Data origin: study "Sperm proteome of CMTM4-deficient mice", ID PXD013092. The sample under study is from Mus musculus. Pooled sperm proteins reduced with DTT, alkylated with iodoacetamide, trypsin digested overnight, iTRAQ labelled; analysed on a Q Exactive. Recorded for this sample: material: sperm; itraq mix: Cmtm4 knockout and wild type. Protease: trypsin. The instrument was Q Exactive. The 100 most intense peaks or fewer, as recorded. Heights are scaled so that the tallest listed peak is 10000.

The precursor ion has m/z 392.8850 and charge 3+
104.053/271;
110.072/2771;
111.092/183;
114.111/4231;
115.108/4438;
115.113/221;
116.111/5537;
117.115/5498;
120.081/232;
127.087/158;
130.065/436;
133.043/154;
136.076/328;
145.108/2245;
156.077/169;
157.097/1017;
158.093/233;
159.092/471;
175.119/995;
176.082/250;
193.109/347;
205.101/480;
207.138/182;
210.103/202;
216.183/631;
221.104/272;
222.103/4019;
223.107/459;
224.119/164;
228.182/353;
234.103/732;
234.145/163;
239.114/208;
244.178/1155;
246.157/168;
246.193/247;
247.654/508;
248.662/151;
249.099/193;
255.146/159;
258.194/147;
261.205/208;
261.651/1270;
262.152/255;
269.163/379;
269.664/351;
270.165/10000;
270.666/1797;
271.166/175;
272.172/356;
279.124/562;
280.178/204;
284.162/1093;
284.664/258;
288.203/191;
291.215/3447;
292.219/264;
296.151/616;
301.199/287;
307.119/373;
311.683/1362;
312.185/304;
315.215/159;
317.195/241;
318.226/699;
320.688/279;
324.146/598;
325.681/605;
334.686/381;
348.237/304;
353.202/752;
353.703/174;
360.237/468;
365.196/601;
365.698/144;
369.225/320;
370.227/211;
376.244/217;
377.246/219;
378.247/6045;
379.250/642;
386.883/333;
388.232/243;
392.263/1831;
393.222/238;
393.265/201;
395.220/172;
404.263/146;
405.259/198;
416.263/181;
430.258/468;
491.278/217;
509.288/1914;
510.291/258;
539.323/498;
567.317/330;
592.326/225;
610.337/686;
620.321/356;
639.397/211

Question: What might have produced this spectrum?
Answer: (itraq4)-VWHTMSK(itraq4)
Estimated confidence: 99%

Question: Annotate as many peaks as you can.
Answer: y1 (291.215); y2 (378.247); y3 (509.288); y3^2 (255.146); y4 (610.337); b1 (244.178); b2 (430.258); b3 (567.317); b3^2 (284.162); b4^2 (334.686); y2-H2O (360.237); y3-H2O (491.278); y4-H2O (592.326); y5-H2O^2 (365.196); b4-H2O^2 (325.681); a1 (216.183); a3 (539.323); precursor-H2O^3 (386.883); Imm-M (104.053); Imm-H (110.072); Imm-W (159.092); whole tag (145.108); reporter ion (114.111); reporter ion (115.108); reporter ion (115.113); reporter ion (116.111); reporter ion (117.115); b3^2+i (284.664); y1+i (292.219); y5-H2O^2+i (365.698); y2+i (379.250); y3+i (510.291)

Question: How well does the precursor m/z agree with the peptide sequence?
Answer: From the calculated m/z, 392.8861, an error of -2.8 ppm follows.

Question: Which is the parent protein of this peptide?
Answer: Cilia- and flagella-associated protein 52 (Cfap52, Q5F201), residues 358 to 364.